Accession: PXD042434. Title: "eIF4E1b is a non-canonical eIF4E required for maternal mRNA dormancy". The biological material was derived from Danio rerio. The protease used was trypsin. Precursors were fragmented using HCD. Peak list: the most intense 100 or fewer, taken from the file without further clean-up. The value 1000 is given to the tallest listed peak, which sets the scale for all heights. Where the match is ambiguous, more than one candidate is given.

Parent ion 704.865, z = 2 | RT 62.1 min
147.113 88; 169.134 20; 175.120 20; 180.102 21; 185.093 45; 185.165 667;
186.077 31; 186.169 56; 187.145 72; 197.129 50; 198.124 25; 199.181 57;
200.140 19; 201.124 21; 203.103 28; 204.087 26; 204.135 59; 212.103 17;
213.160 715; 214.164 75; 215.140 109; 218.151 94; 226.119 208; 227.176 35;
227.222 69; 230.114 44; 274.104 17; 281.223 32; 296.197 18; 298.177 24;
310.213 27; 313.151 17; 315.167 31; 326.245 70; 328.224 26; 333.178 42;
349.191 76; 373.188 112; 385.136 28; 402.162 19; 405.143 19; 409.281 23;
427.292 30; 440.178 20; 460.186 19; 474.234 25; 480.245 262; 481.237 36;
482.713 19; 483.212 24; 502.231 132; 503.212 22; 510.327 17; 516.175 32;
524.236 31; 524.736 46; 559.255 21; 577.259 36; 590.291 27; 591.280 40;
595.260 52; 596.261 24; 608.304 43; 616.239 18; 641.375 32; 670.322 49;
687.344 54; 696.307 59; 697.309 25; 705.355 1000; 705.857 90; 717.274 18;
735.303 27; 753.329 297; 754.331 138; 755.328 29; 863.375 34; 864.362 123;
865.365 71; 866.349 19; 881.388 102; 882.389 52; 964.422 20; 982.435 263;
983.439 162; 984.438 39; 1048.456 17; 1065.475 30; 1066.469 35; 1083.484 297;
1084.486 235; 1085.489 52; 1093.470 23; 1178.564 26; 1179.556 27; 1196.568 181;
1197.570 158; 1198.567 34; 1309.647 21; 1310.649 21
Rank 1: VLLTTQGTDMMAK, secure, 99%
PTMs: none
Formula: C59H105N15O20S2
Backbone bonds with an ion: 11 of 12
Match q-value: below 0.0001
Organism: Danio rerio
Precursor neutral mass: 1407.715 Da
Residues the ladder does not order: D9-M10
Marked peaks:
y1	147.113
internal TT-H2O	185.093
a2	185.165
a2 isotope	186.169
internal LT-CO	187.145
internal LT-H2O	197.129
internal LL-CO	199.181
y2-H2O	200.140
y2-NH3	201.124
internal TT	203.103
internal TQ-H2O	212.103
b2	213.160
b2 isotope	214.164
internal LT	215.140
y2	218.151
internal LL	227.176
internal TQ	230.114
internal GTD	274.104
internal LLT-H2O	310.213
b3	326.245
internal LLT	328.224
y3	349.191
internal QGTD	402.162
internal GTDM	405.143
b4-H2O	409.281
b4	427.292
y9-H2O++	482.713
y9-NH3++	483.212
b5-H2O	510.327
y5	595.260
y5 isotope	596.261
y6	696.307
y6 isotope	697.309
y7	753.329
y7 isotope	754.331
y7 2nd isotope	755.328
y8-H2O	863.375
y8-NH3	864.362
y8-NH3 isotope	865.365
y8	881.388
y8 isotope	882.389
y9-H2O	964.422
y9	982.435
y9 isotope	983.439
y9 2nd isotope	984.438
y10-H2O	1065.475
y10-H2O isotope	1066.469
y10	1083.484
y10 isotope	1084.486
y10 2nd isotope	1085.489
y11-H2O	1178.564
y11	1196.568
y11 isotope	1197.570
y11 2nd isotope	1198.567
y12	1309.647
y12 isotope	1310.649